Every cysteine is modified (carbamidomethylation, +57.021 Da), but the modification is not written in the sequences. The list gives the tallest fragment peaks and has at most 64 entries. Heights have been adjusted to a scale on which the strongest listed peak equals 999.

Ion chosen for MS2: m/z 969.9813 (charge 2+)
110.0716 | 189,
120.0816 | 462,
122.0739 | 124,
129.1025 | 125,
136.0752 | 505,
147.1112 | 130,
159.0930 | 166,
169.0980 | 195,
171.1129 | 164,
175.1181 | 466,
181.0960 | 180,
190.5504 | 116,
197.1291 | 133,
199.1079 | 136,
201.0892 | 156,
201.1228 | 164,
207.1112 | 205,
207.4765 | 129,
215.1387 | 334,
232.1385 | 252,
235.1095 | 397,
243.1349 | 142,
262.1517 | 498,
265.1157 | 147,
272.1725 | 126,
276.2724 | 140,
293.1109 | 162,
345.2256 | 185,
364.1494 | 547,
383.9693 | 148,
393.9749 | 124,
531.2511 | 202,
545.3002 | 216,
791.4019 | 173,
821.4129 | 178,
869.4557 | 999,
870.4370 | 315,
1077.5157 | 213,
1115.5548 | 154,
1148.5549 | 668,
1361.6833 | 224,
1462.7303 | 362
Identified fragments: 175.1181 [y1] | 232.1385 [y2] | 345.2256 [y3] | 545.3002 [y5] | 821.4129 [y7] | 1077.5157 [y9] | 1148.5549 [y10] | 1361.6833 [y12] | 1462.7303 [y13] | 235.1095 [b2] | 364.1494 [b3] | 791.4019 [b7] | 207.1112 [a2] | 171.1129 [internal VA] | 197.1291 [internal IT-H2O] | 215.1387 [internal IT] | 243.1349 [internal EI] | 120.0816 [immonium F] | 136.0752 [immonium Y]
Peptide candidates:
1) YAEITNVAQQFEAEIGR 99%
PTMs: none; Theoretical neutral mass: 1937.9483 Da; Matched intensity: 55%; Backbone bonds with an ion: 11 of 16; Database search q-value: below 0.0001; Order taken from the database: Y1-A2, N6-V7, F11-E12, A13-E14

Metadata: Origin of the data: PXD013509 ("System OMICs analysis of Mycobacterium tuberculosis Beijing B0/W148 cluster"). Biological source: Mycobacterium tuberculosis. Conditions of this sample: material: cells; medium: Middlebrook 7H9 with OADC; extract: whole-cell lysate, in-gel trypsin digest. For digestion, trypsin was used. Instrument: Q Exactive.